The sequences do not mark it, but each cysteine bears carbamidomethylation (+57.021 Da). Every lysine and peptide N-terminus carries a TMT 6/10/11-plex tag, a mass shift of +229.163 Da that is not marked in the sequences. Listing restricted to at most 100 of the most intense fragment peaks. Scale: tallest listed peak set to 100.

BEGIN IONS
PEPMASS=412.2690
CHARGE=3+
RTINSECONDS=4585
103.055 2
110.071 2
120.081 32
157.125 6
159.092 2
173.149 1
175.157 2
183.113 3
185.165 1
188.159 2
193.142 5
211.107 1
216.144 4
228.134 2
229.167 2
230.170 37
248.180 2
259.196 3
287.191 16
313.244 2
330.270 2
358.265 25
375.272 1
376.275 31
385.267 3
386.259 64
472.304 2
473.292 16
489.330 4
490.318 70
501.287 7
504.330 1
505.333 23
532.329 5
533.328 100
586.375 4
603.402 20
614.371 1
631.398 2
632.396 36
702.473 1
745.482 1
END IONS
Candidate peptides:
- GVFVLNK: 0.99
Mods: only the fixed ones
Chemical formula: C53[13C]8H101N11[15N]2O13
Theoretical neutral mass: 1233.7851 Da
Precursor mass error: +0.1 ppm
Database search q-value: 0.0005
Protein: Complement C3 (C3, Q2UVX4)
Residues: 599-605
Species: Bos taurus
Precursor neutral mass: 1233.785 Da
Residues the ladder does not order: none
Assignments:
120.08,imm. F
228.13,internal-LN
230.17,whole tag
259.20,a1
287.19,b1
358.27,a2
376.28,y1
386.26,b2
472.30,y2-H2O
473.29,y2-NH3
490.32,y2
505.33,a3
533.33,b3
586.38,y3-NH3
603.40,y3
632.40,b4
702.47,y4
745.48,b5

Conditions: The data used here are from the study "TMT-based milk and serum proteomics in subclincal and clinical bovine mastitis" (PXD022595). The biological source of the sample is Bos taurus. The sample: material: serum. Protein cleavage by trypsin. Acquisition instrument: Q Exactive.